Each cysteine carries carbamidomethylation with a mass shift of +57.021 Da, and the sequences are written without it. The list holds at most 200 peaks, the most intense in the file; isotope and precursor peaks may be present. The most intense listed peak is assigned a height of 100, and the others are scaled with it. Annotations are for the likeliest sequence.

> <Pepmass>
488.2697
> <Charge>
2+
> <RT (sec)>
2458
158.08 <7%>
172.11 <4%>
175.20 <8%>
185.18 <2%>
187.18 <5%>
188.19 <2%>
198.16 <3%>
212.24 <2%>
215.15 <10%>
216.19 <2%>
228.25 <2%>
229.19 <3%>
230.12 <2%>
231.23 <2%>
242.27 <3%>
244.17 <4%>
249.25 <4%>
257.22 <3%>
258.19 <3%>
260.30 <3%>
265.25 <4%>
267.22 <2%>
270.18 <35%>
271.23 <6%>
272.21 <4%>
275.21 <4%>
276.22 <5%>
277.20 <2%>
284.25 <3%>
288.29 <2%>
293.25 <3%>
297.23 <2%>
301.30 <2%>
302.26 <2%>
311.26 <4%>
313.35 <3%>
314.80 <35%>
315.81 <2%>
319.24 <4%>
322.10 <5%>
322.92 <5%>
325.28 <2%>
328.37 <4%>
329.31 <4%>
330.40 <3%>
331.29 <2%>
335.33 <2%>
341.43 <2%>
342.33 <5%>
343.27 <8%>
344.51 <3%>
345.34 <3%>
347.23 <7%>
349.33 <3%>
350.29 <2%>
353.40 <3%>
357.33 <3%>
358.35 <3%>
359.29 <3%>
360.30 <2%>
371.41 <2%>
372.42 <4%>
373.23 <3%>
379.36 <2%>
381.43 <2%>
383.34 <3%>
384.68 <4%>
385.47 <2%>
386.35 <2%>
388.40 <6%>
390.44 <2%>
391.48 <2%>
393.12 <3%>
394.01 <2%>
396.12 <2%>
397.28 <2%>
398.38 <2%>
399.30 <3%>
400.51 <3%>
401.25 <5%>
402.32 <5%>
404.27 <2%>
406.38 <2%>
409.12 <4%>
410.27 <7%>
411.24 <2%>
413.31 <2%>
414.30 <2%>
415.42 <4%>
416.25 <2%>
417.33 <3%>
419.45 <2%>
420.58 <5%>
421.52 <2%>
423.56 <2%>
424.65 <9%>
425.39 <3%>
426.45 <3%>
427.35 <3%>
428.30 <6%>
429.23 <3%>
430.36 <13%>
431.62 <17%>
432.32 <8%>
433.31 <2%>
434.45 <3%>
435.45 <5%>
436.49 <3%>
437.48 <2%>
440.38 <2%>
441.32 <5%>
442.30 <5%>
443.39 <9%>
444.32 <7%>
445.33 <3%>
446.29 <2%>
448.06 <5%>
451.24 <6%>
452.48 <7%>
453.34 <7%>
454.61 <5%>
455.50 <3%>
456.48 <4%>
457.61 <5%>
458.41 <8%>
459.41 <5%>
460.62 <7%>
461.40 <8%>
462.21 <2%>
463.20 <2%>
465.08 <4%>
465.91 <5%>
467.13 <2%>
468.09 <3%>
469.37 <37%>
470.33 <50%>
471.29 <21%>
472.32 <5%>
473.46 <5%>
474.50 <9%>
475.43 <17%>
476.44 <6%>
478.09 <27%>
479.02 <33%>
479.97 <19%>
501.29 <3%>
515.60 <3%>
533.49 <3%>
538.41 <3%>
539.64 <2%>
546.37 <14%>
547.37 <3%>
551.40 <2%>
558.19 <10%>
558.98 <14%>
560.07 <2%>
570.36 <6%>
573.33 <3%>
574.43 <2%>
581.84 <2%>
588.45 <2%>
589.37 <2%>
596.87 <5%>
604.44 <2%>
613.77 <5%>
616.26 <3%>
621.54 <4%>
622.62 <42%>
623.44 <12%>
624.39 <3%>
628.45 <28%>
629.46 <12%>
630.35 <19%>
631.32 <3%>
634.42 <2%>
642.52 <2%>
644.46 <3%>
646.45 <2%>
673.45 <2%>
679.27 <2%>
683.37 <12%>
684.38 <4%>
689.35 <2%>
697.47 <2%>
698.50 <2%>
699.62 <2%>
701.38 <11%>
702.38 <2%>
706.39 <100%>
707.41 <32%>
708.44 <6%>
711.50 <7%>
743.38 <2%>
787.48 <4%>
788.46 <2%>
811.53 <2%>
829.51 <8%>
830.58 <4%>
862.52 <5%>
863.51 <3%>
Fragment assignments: nothing assigned
Candidate: none found
Neutral mass: 974.525 Da

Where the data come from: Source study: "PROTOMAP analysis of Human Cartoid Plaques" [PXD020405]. This one is from Homo sapiens. Recorded for this sample: material: carotid atherosclerotic plaque tissue; clinical group: carotid atherosclerosis; method: SDS-PAGE in-gel tryptic digest, label-free LC-MS/MS; fraction: gel band 1. Digested with trypsin. Peptides were fragmented with CID. Fragment masses are of low resolution, good to about 0.5 m/z.